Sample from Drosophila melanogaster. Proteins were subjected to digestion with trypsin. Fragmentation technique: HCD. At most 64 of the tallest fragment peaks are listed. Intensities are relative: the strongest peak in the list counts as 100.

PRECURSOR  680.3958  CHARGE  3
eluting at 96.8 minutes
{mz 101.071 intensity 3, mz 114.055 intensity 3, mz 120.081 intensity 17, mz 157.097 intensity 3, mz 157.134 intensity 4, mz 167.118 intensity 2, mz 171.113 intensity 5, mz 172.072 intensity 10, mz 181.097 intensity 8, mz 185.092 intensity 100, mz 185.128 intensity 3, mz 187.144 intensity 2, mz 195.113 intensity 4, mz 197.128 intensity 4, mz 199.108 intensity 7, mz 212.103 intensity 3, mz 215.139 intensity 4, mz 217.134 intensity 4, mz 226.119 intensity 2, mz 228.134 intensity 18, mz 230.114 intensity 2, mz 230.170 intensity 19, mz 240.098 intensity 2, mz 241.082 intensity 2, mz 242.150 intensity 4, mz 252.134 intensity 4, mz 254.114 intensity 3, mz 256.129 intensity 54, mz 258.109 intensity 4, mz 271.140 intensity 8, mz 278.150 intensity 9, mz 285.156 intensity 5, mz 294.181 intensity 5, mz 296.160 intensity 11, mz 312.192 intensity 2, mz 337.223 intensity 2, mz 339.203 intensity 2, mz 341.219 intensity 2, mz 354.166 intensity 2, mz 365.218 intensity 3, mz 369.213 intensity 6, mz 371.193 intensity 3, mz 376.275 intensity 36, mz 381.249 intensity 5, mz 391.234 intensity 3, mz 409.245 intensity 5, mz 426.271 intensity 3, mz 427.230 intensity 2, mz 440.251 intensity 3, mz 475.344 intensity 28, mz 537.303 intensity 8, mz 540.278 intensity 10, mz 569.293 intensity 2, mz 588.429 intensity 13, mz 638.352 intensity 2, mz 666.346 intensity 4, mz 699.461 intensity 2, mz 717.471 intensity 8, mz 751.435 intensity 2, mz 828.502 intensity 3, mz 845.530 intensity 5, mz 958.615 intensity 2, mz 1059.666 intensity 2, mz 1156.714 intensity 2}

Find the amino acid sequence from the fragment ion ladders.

The 3+ precursor ion, m/z 680.3958, has neutral mass 2038.166 Da.

The y series is read from the C-terminus and starts from water plus a proton (19.018):
y1 376.275: +357.257 = K(+229.16)
y2 475.344: +99.069 = V
y3 588.429: +113.085 = L/I
y4 717.471: +129.042 = E
y5 845.530: +128.059 = Q
y6 958.615: +113.085 = L/I
y7 1059.666: +101.051 = T
y8 1156.714: +97.048 = P
The whole peptide (MH+) lies 882.46 above the last y ion, matching a gap, not read here

Beginning at a proton (1.007), read the b ions from the N-terminus:
b1 114.055: +113.048 = A with the terminal +42.01
b2 185.092: +71.037 = A
b3 256.129: +71.037 = A
b4 369.213: +113.084 = L/I
b6 540.278: +171.065 = a gap that fits G + N (order open)

Between the cleavages of b 540.278 and y 1156.714, by the precursor mass: 343.19 = a gap, not read here

From these steps alone: (+42.01)-AAAL[171.065][343.19]PTLQELVK(+229.16). Read L as L or I.

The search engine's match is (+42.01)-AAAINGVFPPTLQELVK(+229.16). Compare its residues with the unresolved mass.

171.065 Da is NG, whose residues add up to 171.064.
343.19 Da is VFP, whose residues add up to 343.190.
Calculated mass 2038.167 Da; observed 2038.166 Da.

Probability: 99%
Peak annotations: {"185.092": "b2", "256.129": "b3", "376.275": "y1", "475.344": "y2", "230.170": "intact tag", "228.134": "a3", "120.081": "immonium F", "588.429": "y3", "296.160": "int(PPT)", "172.072": "int(NG)", "540.278": "b6", "278.150": "int(PPT-H2O)", "181.097": "int(PT-H2O)", "271.140": "int(NGV)", "537.303": "int(PPTLQ)", "717.471": "y4", "199.108": "int(PT)", "369.213": "b4", "409.245": "int(PPTL)", "285.156": "int(ING)", "845.530": "y5", "294.181": "int(PTL-H2O)", "171.113": "int(PT-CO)", "258.109": "int(QE)", "242.150": "int(LQ)", "195.113": "int(PP)", "157.134": "int(AI-CO)", "215.139": "int(TL)", "666.346": "int(PPTLQE)", "197.128": "int(TL-H2O)", "828.502": "y5-NH3", "371.193": "int(LQE)", "157.097": "a2", "114.055": "b1", "101.071": "immonium Q", "185.128": "int(AI)", "440.251": "int(PTLQ)", "187.144": "int(TL-CO)", "312.192": "int(PTL)", "341.219": "a4", "1156.714": "y8", "699.461": "y4-H2O", "958.615": "y6", "240.098": "int(QE-H2O)", "167.118": "int(PP-CO)", "569.293": "int(PTLQE)", "230.114": "int(QE-CO)", "1059.666": "y7"}